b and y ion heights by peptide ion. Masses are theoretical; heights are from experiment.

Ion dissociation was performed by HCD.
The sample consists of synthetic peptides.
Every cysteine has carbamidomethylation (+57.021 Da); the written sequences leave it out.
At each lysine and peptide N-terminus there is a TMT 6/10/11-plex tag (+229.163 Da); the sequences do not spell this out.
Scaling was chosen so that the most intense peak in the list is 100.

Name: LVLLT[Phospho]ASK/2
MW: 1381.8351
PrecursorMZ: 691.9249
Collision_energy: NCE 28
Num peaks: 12
343.254 49 b(1)
376.276 32 y(1)
442.323 50 b(2)
463.308 37 y(2)
534.345 100 y(3)
555.407 42 b(3)
668.491 50 b(4)
715.359 7 y(4)
828.443 13 y(5)
920.542 5 b(6)
941.527 14 y(6)
1040.595 10 y(7)

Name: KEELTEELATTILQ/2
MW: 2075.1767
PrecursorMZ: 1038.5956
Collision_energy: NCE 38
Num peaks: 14
147.076 11 y(1)
260.160 11 y(2)
587.428 3 b(1)
659.369 100 b(7)²⁺
715.911 77 b(8)²⁺
751.429 58 b(9)²⁺
801.953 8 b(10)²⁺
845.513 4 b(3)
958.597 3 b(4)
1059.645 2 b(5)
1188.688 3 b(6)
1317.730 7 b(7)
1430.814 3 b(8)
1501.851 3 b(9)

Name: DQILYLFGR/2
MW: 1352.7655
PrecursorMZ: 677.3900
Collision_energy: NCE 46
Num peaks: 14
175.119 44 y(1)
232.140 14 y(2)
345.197 57 b(1)
379.209 13 y(3)
473.256 100 b(2)
492.293 11 y(4)
586.340 93 b(3)
655.356 10 y(5)
699.424 78 b(4)
768.440 11 y(6)
862.487 22 b(5)
881.524 5 y(7)
975.571 3 b(6)
1009.583 19 y(8)